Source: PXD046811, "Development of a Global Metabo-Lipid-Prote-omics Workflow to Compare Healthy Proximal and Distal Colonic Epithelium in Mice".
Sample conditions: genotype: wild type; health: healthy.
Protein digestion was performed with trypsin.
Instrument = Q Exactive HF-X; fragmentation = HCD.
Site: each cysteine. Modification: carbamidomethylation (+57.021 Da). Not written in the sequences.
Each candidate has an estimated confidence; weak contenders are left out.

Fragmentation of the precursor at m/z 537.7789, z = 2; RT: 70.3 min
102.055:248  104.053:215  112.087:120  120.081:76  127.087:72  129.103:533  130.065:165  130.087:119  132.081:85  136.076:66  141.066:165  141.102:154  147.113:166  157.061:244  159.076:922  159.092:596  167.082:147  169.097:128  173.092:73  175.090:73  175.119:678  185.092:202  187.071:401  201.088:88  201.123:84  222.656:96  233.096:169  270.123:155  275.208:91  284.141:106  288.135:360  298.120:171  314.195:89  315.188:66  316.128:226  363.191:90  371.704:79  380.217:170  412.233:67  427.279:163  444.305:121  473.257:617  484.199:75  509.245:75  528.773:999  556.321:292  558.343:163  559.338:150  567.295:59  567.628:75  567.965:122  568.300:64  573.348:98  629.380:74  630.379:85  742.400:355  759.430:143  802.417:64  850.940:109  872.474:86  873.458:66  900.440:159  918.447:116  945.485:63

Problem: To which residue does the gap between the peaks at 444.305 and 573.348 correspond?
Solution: The gap comes to 129.043. The residue that fits is glutamate (E), residue mass 129.043.

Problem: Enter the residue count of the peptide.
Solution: 7 residues long.

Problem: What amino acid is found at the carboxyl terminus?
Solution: Arginine, symbol R.

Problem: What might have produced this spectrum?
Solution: EWWELRR, probability 0.99

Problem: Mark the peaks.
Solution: 175.119 -> y1, 444.305 -> y3, 573.348 -> y4, 759.430 -> y5, 380.217 -> y5++, 473.257 -> y6++, 316.128 -> b2, 900.440 -> b6, 314.195 -> y2-NH3, 427.279 -> y3-NH3, 556.321 -> y4-NH3, 742.400 -> y5-NH3, 371.704 -> y5-NH3++, 298.120 -> b2-H2O, 484.199 -> b3-H2O, 102.055 -> a1, 288.135 -> a2, 528.773 -> prec-H2O++, 112.087 -> immonium R-NH3, 159.092 -> immonium W

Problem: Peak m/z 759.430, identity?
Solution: The ion at m/z 759.430 is y5, corresponding to the last 5 residues (WELRR), charge 1+.

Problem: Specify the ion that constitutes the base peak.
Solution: What appears at m/z 528.773 is prec-H2O++, namely the whole peptide after loss of water.

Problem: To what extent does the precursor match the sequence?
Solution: That is an error of +2.4 ppm, since the calculated m/z is 537.7776.